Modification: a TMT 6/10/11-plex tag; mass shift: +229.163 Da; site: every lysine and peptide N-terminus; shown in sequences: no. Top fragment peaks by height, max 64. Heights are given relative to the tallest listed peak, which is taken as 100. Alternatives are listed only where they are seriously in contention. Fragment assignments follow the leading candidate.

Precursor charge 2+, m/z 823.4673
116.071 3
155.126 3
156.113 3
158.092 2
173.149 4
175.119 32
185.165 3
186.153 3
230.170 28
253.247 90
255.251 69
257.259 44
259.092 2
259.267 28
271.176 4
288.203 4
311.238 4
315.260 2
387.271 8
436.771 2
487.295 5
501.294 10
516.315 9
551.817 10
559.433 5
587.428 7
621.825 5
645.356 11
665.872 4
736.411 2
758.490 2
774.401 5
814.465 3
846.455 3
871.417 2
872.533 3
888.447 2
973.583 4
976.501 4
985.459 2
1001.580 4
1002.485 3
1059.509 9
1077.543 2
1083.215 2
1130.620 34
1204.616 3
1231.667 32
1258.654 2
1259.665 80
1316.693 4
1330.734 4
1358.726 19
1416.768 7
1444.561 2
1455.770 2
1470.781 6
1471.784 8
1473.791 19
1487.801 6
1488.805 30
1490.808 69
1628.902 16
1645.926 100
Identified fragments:
| m/z | ion |
|---|---|
| 1645.926 | precursor |
| 1259.665 | b7 |
| 1130.620 | b6 |
| 1231.667 | a7 |
| 175.119 | y1 |
| 230.170 | cleaved tag |
| 1358.726 | b8 |
| 645.356 | y5 |
| 501.294 | b5(2+) |
| 1059.509 | y9 |
| 516.315 | y4 |
| 387.271 | y3 |
| 587.428 | b1 |
| 621.825 | b7-17(2+) |
| 774.401 | y6 |
| 559.433 | a1 |
| 288.203 | y2 |
| 1001.580 | b5 |
| 271.176 | y2-17 |
| 973.583 | a5 |
| 1330.734 | a8 |
| 814.465 | precursor-18(2+) |
| 1002.485 | y8 |
| 872.533 | b4 |
| 158.092 | y1-17 |
| 985.459 | y8-17 |
| 871.417 | y7-17 |
| 888.447 | y7 |
| 758.490 | b3 |
| 736.411 | b9(2+) |
Assignment: KGNNEEEVIR
Confidence: near certain, 99%
PTMs: only the fixed ones | Elemental formula: C64[13C]8H122N18[15N]2O23 | Error: -0.0 ppm | Bonds covered: 9 of 9 | Order not fixed by the main ion series: none

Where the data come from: organism=Lathyrus oleraceus subsp. oleraceus. Recorded for this sample: material: seed protein isolate. Digestion of the proteins employed trypsin. Acquisition instrument: Q Exactive.